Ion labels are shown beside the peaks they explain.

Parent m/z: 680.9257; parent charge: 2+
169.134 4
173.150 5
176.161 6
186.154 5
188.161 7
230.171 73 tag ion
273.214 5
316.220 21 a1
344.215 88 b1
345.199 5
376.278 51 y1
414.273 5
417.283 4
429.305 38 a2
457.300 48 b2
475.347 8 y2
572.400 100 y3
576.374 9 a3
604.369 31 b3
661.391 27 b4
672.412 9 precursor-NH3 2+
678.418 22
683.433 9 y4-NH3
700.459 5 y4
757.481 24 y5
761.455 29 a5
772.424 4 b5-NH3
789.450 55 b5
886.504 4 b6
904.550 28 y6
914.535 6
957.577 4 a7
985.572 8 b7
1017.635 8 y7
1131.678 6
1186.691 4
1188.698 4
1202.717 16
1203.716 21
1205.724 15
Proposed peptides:
#1 (+229.16)-NIFGQPVK(+229.16): very high, 99%
Modified residues: a TMT 6/10/11-plex tag on the N-terminus and a TMT 6/10/11-plex tag on K8
Intensity explained: 83%
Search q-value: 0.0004
Neutral mass: 1359.837 Da

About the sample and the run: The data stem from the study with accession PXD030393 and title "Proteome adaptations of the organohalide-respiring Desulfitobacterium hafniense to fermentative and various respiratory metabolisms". Sample: Desulfitobacterium hafniense DCB-2. Sample details: strain: DCB-2; material: cells; extract: OFF-Gel peptide fraction; fraction: 12. The sample was digested using trypsin. Mass spectrometer: Orbitrap Fusion Lumos. Fragmentation method: HCD.